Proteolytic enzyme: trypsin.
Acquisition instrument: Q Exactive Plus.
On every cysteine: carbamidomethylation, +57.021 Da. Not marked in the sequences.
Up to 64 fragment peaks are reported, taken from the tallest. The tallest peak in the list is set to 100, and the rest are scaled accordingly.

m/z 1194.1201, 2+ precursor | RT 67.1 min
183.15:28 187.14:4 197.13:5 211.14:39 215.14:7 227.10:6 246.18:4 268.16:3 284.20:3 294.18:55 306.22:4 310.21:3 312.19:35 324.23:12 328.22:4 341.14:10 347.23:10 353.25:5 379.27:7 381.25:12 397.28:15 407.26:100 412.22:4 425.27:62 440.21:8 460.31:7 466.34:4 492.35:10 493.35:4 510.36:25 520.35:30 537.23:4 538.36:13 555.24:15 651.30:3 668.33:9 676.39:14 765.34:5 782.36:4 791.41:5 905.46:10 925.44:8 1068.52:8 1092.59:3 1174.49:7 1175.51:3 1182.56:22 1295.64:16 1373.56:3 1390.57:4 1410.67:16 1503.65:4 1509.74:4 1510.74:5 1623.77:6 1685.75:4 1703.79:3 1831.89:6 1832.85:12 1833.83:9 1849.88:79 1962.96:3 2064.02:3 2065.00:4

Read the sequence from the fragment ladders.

Taking the precursor at m/z 1194.1201 with its charge of 2+, we get a neutral mass of 2386.226 Da.

y ions: C-terminus first, starting mass water plus a proton (19.018):
y2 246.18: +227.16 = a gap consistent with K + V
y3 347.23: +101.05 = T
y4 460.31: +113.08 = L/I
y6 676.39: +216.08 = a gap consistent with D + T, or E + S
y7 791.41: +115.02 = D
y8 905.46: +114.05 = N
y9 1068.52: +163.06 = Y
y10 1182.56: +114.04 = N
y11 1295.64: +113.08 = L/I
y12 1410.67: +115.03 = D
y13 1509.74: +99.07 = V
y14 1623.77: +114.03 = N
y16 1849.88: +226.11 = a gap consistent with E + P
y17 1962.96: +113.08 = L/I
y18 2064.02: +101.06 = T
The whole peptide (MH+) lies 323.21 above the last y ion, matching a stretch of undetermined residues

b ladder, starting at 1.007 for a proton, read from the N-terminus:
b2 211.14: +210.13 = a gap consistent with L/I + P
b3 324.23: +113.09 = L/I
b4 425.27: +101.04 = T
b5 538.36: +113.09 = L/I
b? 1092.59: +554.23 = a stretch of undetermined residues

Result: [210.13]LTL[226.11]NVDLNYND[216.08]LT[227.16], incomplete where a mass is shown. Read L as L or I.

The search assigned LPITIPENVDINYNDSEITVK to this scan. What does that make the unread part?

- LP: calculated 210.137, observed 210.13
- PE: calculated 226.095, observed 226.11
- SE: calculated 216.075, observed 216.08
- VK: calculated 227.163, observed 227.16
Total: 2386.227 Da calculated, 2386.226 Da from the precursor.

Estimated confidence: 99%
What each peak is:
a2: 183.15
internal IT-28: 187.14
internal IT-18: 197.13
b2: 211.14
internal IT: 215.14
internal PE: 227.10
y2: 246.18
internal PIT-18: 294.18
b3-18: 306.22
internal ITI-18: 310.21
internal PIT: 312.19
b3: 324.23
internal ITI: 328.22
internal PEN: 341.14
y3: 347.23
a4: 397.28
b4-18: 407.26
b4: 425.27
internal PENV: 440.21
y4: 460.31
a5: 510.36
b5-18: 520.35
b5: 538.36
internal PENVD: 555.24
internal PENVDI: 668.33
y6: 676.39
y7: 791.41
y8: 905.46
y16^2+: 925.44
y9: 1068.52
b10: 1092.59
y10: 1182.56
y11: 1295.64
y12: 1410.67
y13: 1509.74
y13 isotope: 1510.74
y14: 1623.77
y16-17: 1832.85
y16: 1849.88
y17: 1962.96
y18: 2064.02